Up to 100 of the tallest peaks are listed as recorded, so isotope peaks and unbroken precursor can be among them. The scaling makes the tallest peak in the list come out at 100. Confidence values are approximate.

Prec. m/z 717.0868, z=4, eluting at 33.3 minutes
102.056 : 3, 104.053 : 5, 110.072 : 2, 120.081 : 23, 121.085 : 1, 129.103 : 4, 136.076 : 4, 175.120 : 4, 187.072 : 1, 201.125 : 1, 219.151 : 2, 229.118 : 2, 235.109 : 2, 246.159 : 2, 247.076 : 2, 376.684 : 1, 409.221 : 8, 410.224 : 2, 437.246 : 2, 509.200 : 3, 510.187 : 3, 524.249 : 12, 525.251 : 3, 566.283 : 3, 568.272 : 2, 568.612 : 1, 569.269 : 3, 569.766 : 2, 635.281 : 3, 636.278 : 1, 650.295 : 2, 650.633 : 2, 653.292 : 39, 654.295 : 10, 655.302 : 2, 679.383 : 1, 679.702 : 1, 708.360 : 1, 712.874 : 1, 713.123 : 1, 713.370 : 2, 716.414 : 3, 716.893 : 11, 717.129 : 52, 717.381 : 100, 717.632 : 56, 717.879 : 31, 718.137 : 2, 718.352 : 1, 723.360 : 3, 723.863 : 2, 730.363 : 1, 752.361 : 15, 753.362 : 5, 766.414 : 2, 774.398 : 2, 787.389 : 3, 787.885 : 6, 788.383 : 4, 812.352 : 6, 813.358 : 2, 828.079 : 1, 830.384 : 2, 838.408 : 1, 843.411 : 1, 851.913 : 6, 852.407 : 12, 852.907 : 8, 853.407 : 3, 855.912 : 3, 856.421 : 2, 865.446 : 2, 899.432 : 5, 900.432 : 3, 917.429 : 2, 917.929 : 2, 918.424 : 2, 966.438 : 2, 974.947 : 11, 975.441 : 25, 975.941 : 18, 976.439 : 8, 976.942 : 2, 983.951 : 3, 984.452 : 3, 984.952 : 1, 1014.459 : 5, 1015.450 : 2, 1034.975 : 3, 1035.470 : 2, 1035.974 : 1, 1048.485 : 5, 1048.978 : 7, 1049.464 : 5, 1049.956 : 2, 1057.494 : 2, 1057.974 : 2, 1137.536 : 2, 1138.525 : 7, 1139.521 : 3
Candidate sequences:
- QPGEDYKTVHPPLEEMDFVEDYAR [90%]
Theoretical neutral mass: 2864.2963 Da; Precursor error: +7.6 ppm; Matched intensity: 50%; Bond coverage: 8 of 23; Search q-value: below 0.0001; Protein: Methyl-coenzyme M reductase subunit gamma (mcrG, Q6LWZ6); Residues: 47-70; Protein's organism: Methanococcus maripaludis; Observed mass: 2864.318 Da
Identified fragments:
- 102.056: imm E
- 104.053: imm M
- 110.072: imm H
- 120.081: imm F
- 121.085: imm F isotope
- 136.076: imm Y
- 175.120: y1
- 187.072: GE internal
- 201.125: TV internal
- 229.118: VE internal
- 235.109: YA internal
- 246.159: y2
- 247.076: MD internal
- 376.684: y6++
- 409.221: y3
- 410.224: y3 isotope
- 509.200: b5-H2O
- 510.187: b5-NH3
- 524.249: y4
- 525.251: y4 isotope
- 566.283: PPLEE internal
- 569.269: b10-H2O++
- 569.766: b10-H2O++ isotope
- 635.281: y5-H2O
- 653.292: y5
- 654.295: y5 isotope
- 655.302: y5 2nd isotope
- 723.360: b13-NH3++
- 723.863: b13-NH3++ isotope
- 752.361: y6
- 753.362: y6 isotope
- 787.389: b14-H2O++
- 787.885: b14-NH3++
- 788.383: b14-NH3++ isotope
- 851.913: b15-H2O++
- 852.407: b15-NH3++
- 852.907: b15-NH3++ isotope
- 853.407: b15-NH3++ 2nd isotope
- 899.432: y7
- 900.432: y7 isotope
- 917.429: b16-H2O++
- 917.929: b16-H2O++ isotope
- 918.424: b16-H2O++ 2nd isotope
- 974.947: b17-H2O++
- 975.441: b17-NH3++
- 975.941: b17-NH3++ isotope
- 976.439: b17-NH3++ 2nd isotope
- 976.942: b17-NH3++ 3rd isotope
- 983.951: b17++
- 984.452: b17++ isotope
- 984.952: b17++ 2nd isotope
- 1014.459: y8
- 1048.485: b18-H2O++
- 1048.978: b18-NH3++
- 1057.494: b18++
- 1137.536: b10-H2O
- 1138.525: b10-NH3
- 1139.521: b10-NH3 isotope

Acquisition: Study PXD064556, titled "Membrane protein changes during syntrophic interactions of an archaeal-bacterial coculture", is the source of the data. Species in the dataset: Nitratidesulfovibrio vulgaris str. Hildenborough and Methanococcus maripaludis S2. Protein digestion was performed with trypsin. Fragmentation was carried out by HCD, with Orbitrap Exploris 480 as the instrument.